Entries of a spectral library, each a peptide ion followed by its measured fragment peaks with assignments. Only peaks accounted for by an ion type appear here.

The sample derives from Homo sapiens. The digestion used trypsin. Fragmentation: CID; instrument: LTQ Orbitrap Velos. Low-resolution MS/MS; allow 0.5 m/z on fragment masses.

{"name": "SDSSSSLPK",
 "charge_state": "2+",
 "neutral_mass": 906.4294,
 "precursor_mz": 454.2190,
 "mzs": [175.03, 203.02, 244.10, 290.21, 359.12, 436.28, 444.27, 445.35, 531.41, 532.38, 618.40, 646.35, 647.40, 664.29, 687.40, 705.45, 706.48],
 "intensities": [3, 13, 10, 3, 4, 14, 4, 100, 10, 1, 7, 7, 1, 3, 3, 38, 11],
 "label": ["a2", "b2", "y2", "b3", "b4-H2O", "a5", "y4", "p-H2O++", "y5", "y5 13C", "y6", "b7-H2O", "b7-H2O 13C", "b7", "y7-H2O", "y7", "y7 13C"]}
Conf.: near certain, 99%

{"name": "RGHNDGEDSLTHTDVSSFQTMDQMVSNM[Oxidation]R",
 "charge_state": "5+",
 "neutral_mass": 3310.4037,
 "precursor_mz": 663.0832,
 "mzs": [436.34, 523.33, 524.35, 622.36, 623.18, 729.11, 753.49, 754.65, 811.36, 854.12, 861.59, 881.58, 905.02, 978.49, 979.52, 996.55, 1042.49, 1093.11],
 "intensities": [15, 81, 27, 89, 21, 82, 31, 16, 51, 100, 6, 16, 22, 14, 22, 16, 10, 6],
 "label": ["y3", "y4", "y4 13C", "y5", "y5 13C", "b20+++", "y6", "y6 13C", "y21+++ or b22+++", "b23+++", "b16++", "y7 or b8", "b17++", "b18++ or y8-H2O", "y8-NH3", "y8", "b19++", "b20++"]}
Conf.: near certain, 99%

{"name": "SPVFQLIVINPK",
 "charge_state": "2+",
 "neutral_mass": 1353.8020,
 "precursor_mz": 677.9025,
 "mzs": [244.05, 266.26, 284.15, 341.25, 358.21, 359.36, 403.23, 413.30, 431.21, 453.31, 471.26, 472.13, 531.33, 541.31, 559.28, 560.27, 570.39, 571.43, 586.07, 634.32, 654.34, 666.41, 669.05, 683.49, 684.55, 768.48, 796.56, 797.52, 867.59, 884.57, 885.55, 924.68, 925.62, 997.66, 998.85, 1071.66, 1072.75, 1111.75, 1170.88, 1171.95],
 "intensities": [18, 14, 26, 17, 74, 12, 9, 5, 28, 6, 45, 14, 5, 8, 40, 9, 100, 11, 8, 9, 38, 12, 34, 59, 18, 16, 91, 33, 10, 51, 17, 96, 40, 81, 31, 92, 47, 22, 22, 11],
 "label": ["y2", "b3-H2O", "b3", "y3-NH3", "y3", "y3 13C", "a4", "b4-H2O", "b4", "y4-H2O", "y4", "y4 13C", "a5", "b5-H2O", "b5", "b5 13C", "y5", "y5 13C", "y10++", "y11++", "b6-H2O", "y6-NH3", "p-H2O++", "y6", "y6 13C", "b7-NH3", "y7", "y7 13C", "b8-NH3", "b8", "b8 13C", "y8", "y8 13C", "b9", "b9 13C", "y9", "y9 13C", "b10", "y10", "y10 13C"]}
Conf.: near certain, 99%

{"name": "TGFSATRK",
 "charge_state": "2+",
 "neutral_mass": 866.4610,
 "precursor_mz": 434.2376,
 "mzs": [147.06, 159.08, 288.10, 303.26, 306.13, 346.28, 355.25, 374.88, 383.93, 393.29, 404.32, 405.45, 425.31, 475.32, 476.37, 562.38, 563.37, 709.50, 710.48, 766.53],
 "intensities": [2, 7, 8, 5, 11, 14, 78, 10, 26, 3, 16, 3, 100, 25, 8, 83, 20, 10, 3, 2],
 "label": ["y1", "b2", "b3-H2O", "y2", "b3", "y6-H2O++", "y6++", "y7-H2O++", "y7++", "b4", "y3", "y3 13C", "p-H2O++", "y4", "y4 13C", "y5", "y5 13C", "y6", "y6 13C", "y7"]}
Conf.: near certain, 99%